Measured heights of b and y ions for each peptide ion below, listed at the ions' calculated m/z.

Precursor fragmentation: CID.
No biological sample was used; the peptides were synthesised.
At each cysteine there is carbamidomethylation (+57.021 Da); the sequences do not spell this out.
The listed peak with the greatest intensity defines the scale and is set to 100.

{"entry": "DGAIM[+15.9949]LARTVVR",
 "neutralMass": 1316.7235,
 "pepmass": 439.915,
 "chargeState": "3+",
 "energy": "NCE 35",
 "ions": [[173.056, 13, "b2"], [175.119, 2, "y1"], [244.093, 24, "b3"], [274.187, 22, "y2"], [315.706, 9, "y5++"], [351.224, 18, "y6++"], [357.177, 10, "b4"], [373.256, 4, "y3"], [407.767, 20, "y7++"], [422.721, 22, "b8++"], [473.245, 5, "b9++"], [474.303, 8, "y4"], [481.284, 74, "y8++"], [504.212, 9, "b5"], [522.779, 8, "b10++"], [537.826, 100, "y9++"], [572.313, 1, "b11++"], [573.345, 30, "y10++"], [601.856, 6, "y11++"], [617.296, 2, "b6"], [688.333, 1, "b7"]]}

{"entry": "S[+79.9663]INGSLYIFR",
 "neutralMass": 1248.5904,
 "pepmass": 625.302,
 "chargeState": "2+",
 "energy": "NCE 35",
 "ions": [[281.090, 15, "b2"], [322.187, 88, "y2"], [395.133, 10, "b3"], [428.240, 1, "y7++"], [435.271, 63, "y3"], [452.154, 12, "b4"], [485.261, 24, "y8++"], [539.186, 15, "b5"], [541.803, 4, "y9++"], [598.335, 100, "y4"], [652.270, 5, "b6"], [711.419, 62, "y5"], [798.451, 25, "y6"], [815.333, 6, "b7"], [855.472, 72, "y7"], [928.418, 11, "b8"], [969.515, 57, "y8"], [1075.486, 4, "b9"]]}

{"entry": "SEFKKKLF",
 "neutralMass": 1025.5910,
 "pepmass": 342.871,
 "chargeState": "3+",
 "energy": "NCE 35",
 "ions": [[166.086, 7, "y1"], [217.082, 17, "b2"], [268.184, 2, "y4++"], [279.170, 1, "y2"], [310.674, 4, "b5++"], [332.231, 6, "y5++"], [374.721, 5, "b6++"], [405.765, 100, "y6++"], [431.263, 13, "b7++"], [470.287, 17, "y7++"], [535.360, 4, "y4"]]}

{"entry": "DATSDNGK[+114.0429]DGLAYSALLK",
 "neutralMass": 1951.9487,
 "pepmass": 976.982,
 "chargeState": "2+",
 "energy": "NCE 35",
 "ions": [[288.119, 2, "b3"], [373.281, 12, "y3"], [375.151, 2, "b4"], [444.318, 14, "y4"], [468.282, 1, "y9++"], [490.178, 4, "b5"], [525.795, 1, "y10++"], [531.350, 46, "y5"], [604.221, 5, "b6"], [630.279, 1, "b12++"], [646.864, 4, "y11++"], [661.242, 6, "b7"], [675.375, 5, "y12++"], [694.413, 67, "y6"], [711.810, 1, "b13++"], [732.396, 29, "y13++"], [755.326, 2, "b14++"], [765.451, 94, "y7"], [789.910, 20, "y14++"], [790.845, 7, "b15++"], [833.426, 53, "y15++"], [847.387, 7, "b16++"], [878.535, 16, "y8"], [883.950, 62, "y16++"], [903.380, 31, "b8"], [903.929, 11, "b17++"], [919.468, 18, "y17++"], [935.556, 98, "y9"], [1018.407, 36, "b9"], [1050.583, 100, "y10"], [1075.429, 4, "b10"], [1188.513, 21, "b11"], [1259.550, 16, "b12"], [1292.721, 15, "y11"], [1349.742, 40, "y12"], [1422.613, 20, "b13"], [1463.785, 26, "y13"], [1509.645, 6, "b14"], [1578.812, 9, "y14"], [1580.682, 9, "b15"], [1665.844, 4, "y15"], [1693.766, 12, "b16"], [1806.850, 10, "b17"]]}

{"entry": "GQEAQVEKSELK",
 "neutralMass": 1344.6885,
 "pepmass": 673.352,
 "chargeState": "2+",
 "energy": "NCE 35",
 "ions": [[260.197, 55, "y2"], [315.130, 20, "b3"], [386.167, 15, "b4"], [389.239, 7, "y3"], [435.719, 3, "b8++"], [476.271, 52, "y4"], [479.235, 7, "b9++"], [480.772, 8, "y8++"], [514.226, 10, "b5"], [516.290, 55, "y9++"], [543.757, 13, "b10++"], [580.812, 82, "y10++"], [604.366, 66, "y5"], [613.294, 23, "b6"], [644.841, 8, "y11++"], [733.409, 83, "y6"], [742.337, 23, "b7"], [832.477, 90, "y7"], [870.432, 8, "b8"], [957.464, 11, "b9"], [960.536, 54, "y8"], [1031.573, 70, "y9"], [1086.506, 100, "b10"], [1160.616, 46, "y10"], [1199.590, 51, "b11"]]}

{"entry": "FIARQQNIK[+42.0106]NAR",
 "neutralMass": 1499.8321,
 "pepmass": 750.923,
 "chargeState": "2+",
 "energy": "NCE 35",
 "ions": [[246.156, 10, "y2"], [261.160, 12, "b2"], [332.197, 2, "b3"], [360.199, 20, "y3"], [372.711, 2, "b6++"], [379.219, 2, "y6++"], [429.733, 1, "b7++"], [443.249, 2, "y7++"], [486.275, 3, "b8++"], [488.298, 40, "b4"], [507.278, 8, "y8++"], [530.305, 47, "y4"], [571.327, 7, "b9++"], [585.329, 84, "y9++"], [616.357, 12, "b5"], [620.847, 18, "y10++"], [628.349, 6, "b10++"], [643.389, 28, "y5"], [663.867, 22, "b11++"], [677.389, 20, "y11++"], [744.415, 19, "b6"], [757.432, 30, "y6"], [858.458, 33, "b7"], [885.490, 56, "y7"], [971.542, 71, "b8"], [1013.549, 100, "y8"], [1141.648, 60, "b9"], [1169.650, 2, "y9"], [1240.687, 1, "y10"], [1255.691, 24, "b10"], [1326.728, 45, "b11"], [1353.771, 4, "y11"]]}

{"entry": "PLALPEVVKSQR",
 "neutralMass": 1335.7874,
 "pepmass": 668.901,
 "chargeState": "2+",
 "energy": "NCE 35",
 "ions": [[211.144, 6, "b2"], [282.181, 25, "b3"], [390.210, 6, "y3"], [395.265, 13, "b4"], [471.772, 8, "y8++"], [518.305, 5, "y4"], [528.314, 7, "y9++"], [563.833, 16, "y10++"], [617.373, 4, "y5"], [620.375, 4, "y11++"], [621.361, 2, "b6"], [716.441, 2, "y6"], [720.429, 2, "b7"], [819.497, 3, "b8"], [845.484, 3, "y7"], [942.537, 100, "y8"], [947.592, 4, "b9"], [1055.621, 6, "y9"], [1126.658, 6, "y10"], [1162.683, 2, "b11"]]}

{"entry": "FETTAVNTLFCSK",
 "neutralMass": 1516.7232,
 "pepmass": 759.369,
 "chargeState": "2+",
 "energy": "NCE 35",
 "ions": [[234.145, 3, "y2"], [277.118, 14, "b2"], [378.166, 11, "b3"], [394.175, 27, "y3"], [479.214, 3, "b4"], [484.747, 3, "y8++"], [520.266, 1, "y9++"], [541.244, 73, "y4"], [550.251, 23, "b5"], [570.790, 1, "y10++"], [621.313, 26, "y11++"], [649.319, 24, "b6"], [654.328, 18, "y5"], [685.835, 2, "y12++"], [864.410, 6, "b8"], [869.419, 100, "y7"], [968.487, 95, "y8"], [977.494, 17, "b9"], [1039.524, 33, "y9"], [1124.562, 11, "b10"], [1140.572, 25, "y10"], [1241.620, 40, "y11"], [1284.593, 5, "b11"], [1371.625, 3, "b12"]]}

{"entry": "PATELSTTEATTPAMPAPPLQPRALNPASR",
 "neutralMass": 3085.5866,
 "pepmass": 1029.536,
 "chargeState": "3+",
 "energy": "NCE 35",
 "ions": [[399.187, 2, "b4"], [491.283, 3, "y9++"], [512.271, 4, "b5"], [544.284, 2, "y5"], [555.312, 4, "y10++"], [599.304, 4, "b6"], [657.368, 1, "y6"], [660.381, 1, "y12++"], [700.351, 3, "b7"], [708.907, 31, "y13++"], [744.426, 4, "y14++"], [792.952, 65, "y15++"], [801.399, 5, "b8"], [858.472, 13, "y16++"], [884.506, 4, "y8"], [930.441, 9, "b9"], [942.517, 100, "y18++"], [981.559, 5, "y9"], [993.041, 13, "y19++"], [1001.479, 19, "b10"], [1043.565, 32, "y20++"], [1079.083, 42, "y21++"], [1102.526, 4, "b11"], [1109.617, 2, "y10"], [1143.605, 28, "y22++"], [1194.129, 20, "y23++"], [1203.574, 11, "b12"], [1215.620, 3, "b24++"], [1222.702, 1, "y11"], [1244.652, 22, "y24++"], [1272.162, 3, "b25++"], [1288.168, 35, "y25++"], [1300.627, 3, "b13"], [1319.754, 3, "y12"], [1329.184, 7, "b26++"], [1344.711, 17, "y26++"], [1371.664, 2, "b14"], [1409.232, 2, "y27++"], [1416.807, 2, "y13"], [1459.756, 4, "y28++"], [1487.844, 2, "y14"], [1502.704, 4, "b15"], [1584.897, 1, "y15"], [1670.794, 2, "b17"]]}